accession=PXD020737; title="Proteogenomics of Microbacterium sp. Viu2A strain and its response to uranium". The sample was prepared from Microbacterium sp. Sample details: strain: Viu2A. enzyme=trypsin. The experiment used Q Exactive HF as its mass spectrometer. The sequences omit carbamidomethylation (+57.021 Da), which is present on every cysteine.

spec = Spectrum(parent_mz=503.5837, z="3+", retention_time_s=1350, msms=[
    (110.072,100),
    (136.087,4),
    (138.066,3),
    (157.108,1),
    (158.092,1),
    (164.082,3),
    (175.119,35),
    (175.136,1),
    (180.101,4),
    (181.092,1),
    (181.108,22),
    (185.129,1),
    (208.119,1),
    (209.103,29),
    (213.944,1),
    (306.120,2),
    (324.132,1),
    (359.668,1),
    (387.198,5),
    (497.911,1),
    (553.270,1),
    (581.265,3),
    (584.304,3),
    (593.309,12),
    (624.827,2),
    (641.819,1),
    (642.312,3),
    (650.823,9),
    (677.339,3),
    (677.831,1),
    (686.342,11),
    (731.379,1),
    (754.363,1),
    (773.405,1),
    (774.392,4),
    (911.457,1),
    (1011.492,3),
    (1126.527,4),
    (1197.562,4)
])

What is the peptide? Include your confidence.
HADGSIHTFRPDR 99%

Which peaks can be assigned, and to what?
110.07: imm(H); 175.12: y1+; 209.10: b2+; 181.11: a2+; 593.31: y10++; 686.34: y12++; 650.82: y11++; 387.20: y3+; 774.39: y6-NH3+; 642.31: y11-NH3++; 584.30: y10-H2O++; 581.27: b6+; 677.34: y12-H2O++; 306.12: b3-H2O+; 677.83: y12-NH3++; 158.09: y1-NH3+; 773.41: y6-H2O+; 359.67: b7++; 641.82: y11-H2O++; 553.27: a6+; 497.91: p-NH3+++; 911.46: y7-NH3+; 324.13: b3+; 157.11: y1-H2O+

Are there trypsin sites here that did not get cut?
No missed cleavages.

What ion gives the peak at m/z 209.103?
The identity of the m/z 209.103 peak is b2+: the first 2 residues (HA), charge 1+.

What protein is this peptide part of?
Branched-chain amino acid aminotransferase (NMQ05_10025, A0ACD4B1Y8, Microbacterium maritypicum), residues 92 to 104; it is shared, with other genes numbering 1.

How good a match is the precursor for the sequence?
The theoretical m/z is 503.5833, which gives an error of +0.8 ppm.